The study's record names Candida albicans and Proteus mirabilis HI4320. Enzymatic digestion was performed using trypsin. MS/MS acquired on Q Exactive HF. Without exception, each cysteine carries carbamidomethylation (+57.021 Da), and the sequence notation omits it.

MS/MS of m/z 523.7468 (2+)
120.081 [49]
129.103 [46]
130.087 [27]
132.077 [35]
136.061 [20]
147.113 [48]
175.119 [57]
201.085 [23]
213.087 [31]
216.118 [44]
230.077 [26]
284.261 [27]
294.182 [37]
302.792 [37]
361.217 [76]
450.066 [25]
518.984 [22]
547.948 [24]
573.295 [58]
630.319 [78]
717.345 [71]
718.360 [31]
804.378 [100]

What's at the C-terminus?
The residue is arginine (R).

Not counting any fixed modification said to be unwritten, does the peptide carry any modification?
No reportable modification.

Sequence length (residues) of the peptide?
11 residues long.

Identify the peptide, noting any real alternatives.
* GGQSSGPDVSR (almost certain, 99%)

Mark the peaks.
y1 (175.119) | int. PD (213.087) | y3 (361.217) | y5 (573.295) | y6 (630.319) | y7 (717.345) | y8 (804.378)

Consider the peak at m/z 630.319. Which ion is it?
The ion observed at m/z 630.319 is y6. It represents the last 6 residues (GPDVSR), charge 1+.

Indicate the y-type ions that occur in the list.
y1, y3, y5, y6, y7 and y8.

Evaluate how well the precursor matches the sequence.
The theoretical m/z is 523.7467, which gives an error of +0.2 ppm.

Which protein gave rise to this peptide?
ATP-dependent protease ATPase subunit HslU (hslU, B4F171, Proteus mirabilis), residues 267 to 277.